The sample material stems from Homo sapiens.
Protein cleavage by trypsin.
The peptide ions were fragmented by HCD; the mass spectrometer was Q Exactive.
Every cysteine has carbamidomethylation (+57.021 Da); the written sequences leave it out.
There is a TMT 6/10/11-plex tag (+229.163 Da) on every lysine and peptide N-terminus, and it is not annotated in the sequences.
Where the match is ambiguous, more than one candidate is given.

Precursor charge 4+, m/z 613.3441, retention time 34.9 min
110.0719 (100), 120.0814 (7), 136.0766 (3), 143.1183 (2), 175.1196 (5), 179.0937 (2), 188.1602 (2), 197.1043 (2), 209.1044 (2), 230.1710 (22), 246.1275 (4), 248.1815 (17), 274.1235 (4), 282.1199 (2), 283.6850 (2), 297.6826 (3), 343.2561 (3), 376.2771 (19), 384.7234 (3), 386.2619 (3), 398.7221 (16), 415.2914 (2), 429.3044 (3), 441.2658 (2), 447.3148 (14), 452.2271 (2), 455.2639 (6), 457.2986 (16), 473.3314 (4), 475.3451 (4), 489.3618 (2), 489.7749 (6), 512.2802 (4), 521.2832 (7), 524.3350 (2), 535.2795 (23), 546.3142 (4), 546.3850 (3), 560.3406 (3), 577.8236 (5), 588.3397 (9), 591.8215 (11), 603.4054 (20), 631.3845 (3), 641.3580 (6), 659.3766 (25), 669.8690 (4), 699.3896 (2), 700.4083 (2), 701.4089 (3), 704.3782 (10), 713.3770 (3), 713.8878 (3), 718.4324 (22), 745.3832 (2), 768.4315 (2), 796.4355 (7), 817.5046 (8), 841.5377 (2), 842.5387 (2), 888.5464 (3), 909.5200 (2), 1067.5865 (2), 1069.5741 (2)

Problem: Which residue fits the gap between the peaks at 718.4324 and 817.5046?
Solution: The peaks are 99.0722 apart, matching valine (V) with residue mass 99.0684.

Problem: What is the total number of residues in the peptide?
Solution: It contains 19 residues.

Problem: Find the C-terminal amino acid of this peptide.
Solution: Lysine, written K.

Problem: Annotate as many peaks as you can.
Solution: 110.0719 = H immonium; 659.3766 = b4+; 535.2795 = b7++; 718.4324 = y5+; 230.1710 = intact tag; 603.4054 = y4+; 376.2771 = y1+; 398.7221 = b5++; 457.2986 = b2+; 447.3148 = y2+; 591.8215 = b8++; 704.3782 = b11-H2O++; 588.3397 = b3+; 817.5046 = y6+; 796.4355 = b5+; 641.3580 = b9++; 455.2639 = b6++; 669.8690 = b10++; 274.1235 = internal-LC; 246.1275 = internal-LC-CO; 546.3850 = y3+; 631.3845 = a4+; 429.3044 = a2+; 888.5464 = y7+; 701.4089 = y5-NH3+; 343.2561 = b1+; 713.3770 = b11++; 560.3406 = a3+; 209.1044 = internal-AH; 909.5200 = b6+; 282.1199 = internal-GSH

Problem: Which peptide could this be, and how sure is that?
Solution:
1. INMAHLCIVGSHAVN[Deamidated]GVAK: confident